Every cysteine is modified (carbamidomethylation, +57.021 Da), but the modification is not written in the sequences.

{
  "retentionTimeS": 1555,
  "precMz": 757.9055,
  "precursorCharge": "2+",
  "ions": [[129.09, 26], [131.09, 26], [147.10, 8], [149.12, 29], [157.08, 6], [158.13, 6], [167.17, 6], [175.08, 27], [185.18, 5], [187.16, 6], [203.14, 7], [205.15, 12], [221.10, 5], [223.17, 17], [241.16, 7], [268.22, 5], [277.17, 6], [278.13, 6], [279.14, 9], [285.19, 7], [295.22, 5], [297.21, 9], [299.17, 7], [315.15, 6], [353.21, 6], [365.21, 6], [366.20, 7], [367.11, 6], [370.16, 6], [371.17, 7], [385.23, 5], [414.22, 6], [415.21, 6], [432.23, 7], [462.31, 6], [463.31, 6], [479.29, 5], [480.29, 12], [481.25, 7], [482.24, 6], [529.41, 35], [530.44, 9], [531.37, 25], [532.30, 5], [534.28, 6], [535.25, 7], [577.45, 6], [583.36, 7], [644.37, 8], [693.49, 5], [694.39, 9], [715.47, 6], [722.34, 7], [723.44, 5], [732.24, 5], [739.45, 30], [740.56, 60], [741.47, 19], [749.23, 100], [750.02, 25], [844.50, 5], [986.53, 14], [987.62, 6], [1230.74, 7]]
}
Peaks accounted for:
m/z 175.08: y1 +R
m/z 529.41: y5
m/z 644.37: y6 +D
m/z 715.47: y7 +A
m/z 844.50: y8 +E
m/z 1230.74: y11 +EKE
m/z 285.19: b2 +QR
m/z 414.22: b3 +E
m/z 986.53: b8
m/z 157.08: y1-18
m/z 268.22: b2-17
m/z 749.23: precursor-18^2
m/z 530.44: y5 M+1
m/z 987.62: b8 M+1
Putative peptide: QREKEEADVAALR
Reliability: firm, 99%
PTMs: none; Molecular formula: C62H107N21O23; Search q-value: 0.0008; From protein: Trichohyalin-plectin-homology domain-containing protein (Tb11.01.2800, Q383H7); Position in protein: 183-195; Species: Trypanosoma brucei

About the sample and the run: Sample species: Trypanosoma brucei. Biotin labelling (100 µM, 20 min), mitochondrial isolation, streptavidin bead pulldown, SDS-aided on-bead precipitation and trypsin digestion; nano-LC on a 65 cm CSH C18 column, Orbitrap Fusion Lumos, DDA with HCD and ion trap MS2. The enzyme used for digestion was trypsin. Run on Orbitrap Fusion Lumos, fragmented with HCD. Expect fragment mass errors of up to 0.5 m/z.